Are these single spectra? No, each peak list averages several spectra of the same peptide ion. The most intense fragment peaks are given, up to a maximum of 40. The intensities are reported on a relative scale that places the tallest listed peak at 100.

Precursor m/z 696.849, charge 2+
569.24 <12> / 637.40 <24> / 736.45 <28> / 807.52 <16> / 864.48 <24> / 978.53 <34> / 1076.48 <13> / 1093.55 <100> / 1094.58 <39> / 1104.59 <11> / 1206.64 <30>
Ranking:
1) WLDNGAVEYLGR [99%]
Mods: none; Calculated monoisotopic mass: 1391.6834 Da; Protein: Enterobactin synthase component F (entF, P11454)
Ion assignments:
  637.40 y5
  736.45 y6 +V
  807.52 y7 +A
  864.48 y8 +G
  978.53 y9 +N
  1093.55 y10 +D
  1206.64 y11 +L
  1076.48 y10-NH3
  569.24 b5-NH3
  1094.58 y10 M+1

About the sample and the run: Sampled organism(s): Escherichia coli. Fragmentation technique: HCD. Fragment masses are of low resolution, good to about 0.5 m/z.